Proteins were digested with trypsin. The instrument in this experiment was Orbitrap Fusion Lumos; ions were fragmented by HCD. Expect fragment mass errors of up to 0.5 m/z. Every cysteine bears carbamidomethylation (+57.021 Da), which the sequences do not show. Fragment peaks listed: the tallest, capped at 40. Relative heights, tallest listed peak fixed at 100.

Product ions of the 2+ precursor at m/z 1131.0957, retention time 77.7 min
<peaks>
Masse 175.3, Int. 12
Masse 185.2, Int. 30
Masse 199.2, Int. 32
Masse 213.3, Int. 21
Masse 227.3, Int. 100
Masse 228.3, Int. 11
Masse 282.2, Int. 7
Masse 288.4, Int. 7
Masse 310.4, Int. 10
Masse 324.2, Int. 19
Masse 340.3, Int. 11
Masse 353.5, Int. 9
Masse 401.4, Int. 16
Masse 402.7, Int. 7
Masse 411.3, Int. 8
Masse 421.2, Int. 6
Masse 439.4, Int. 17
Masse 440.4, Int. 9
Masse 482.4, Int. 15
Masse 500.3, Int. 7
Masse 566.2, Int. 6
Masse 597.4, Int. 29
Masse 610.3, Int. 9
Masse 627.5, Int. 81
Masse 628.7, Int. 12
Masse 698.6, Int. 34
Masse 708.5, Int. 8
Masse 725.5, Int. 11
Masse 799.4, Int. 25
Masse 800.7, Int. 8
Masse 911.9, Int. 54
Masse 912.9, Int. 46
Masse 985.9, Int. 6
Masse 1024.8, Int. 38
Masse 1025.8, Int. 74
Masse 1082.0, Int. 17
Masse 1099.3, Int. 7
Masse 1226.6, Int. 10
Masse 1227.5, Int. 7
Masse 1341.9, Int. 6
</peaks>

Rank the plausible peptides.
VLPEPPSAEDQLWTAPELLR
Reliability: very strong

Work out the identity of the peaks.
175.3: y1, 185.2: a2, 213.3: b2, 282.2: a3, 288.4: y2, 310.4: b3, 401.4: y3, 411.3: a4, 439.4: b4, 627.5: y5, 628.7: y5+i, 698.6: y6, 799.4: y7, 911.9: y16²⁺, 1082.0: y19²⁺, 1341.9: y11

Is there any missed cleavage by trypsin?
Missed cleavages: none.

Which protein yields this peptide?
Retinal guanylyl cyclase 1 (Gucy2e, P52785, Mus musculus), residues 699 to 718.

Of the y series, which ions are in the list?
y1, y2, y3, y5, y6, y7, y11, y16 and y19.

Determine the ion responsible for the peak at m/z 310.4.
The ion at m/z 310.4 is b3, corresponding to the first 3 residues (VLP), charge 1+.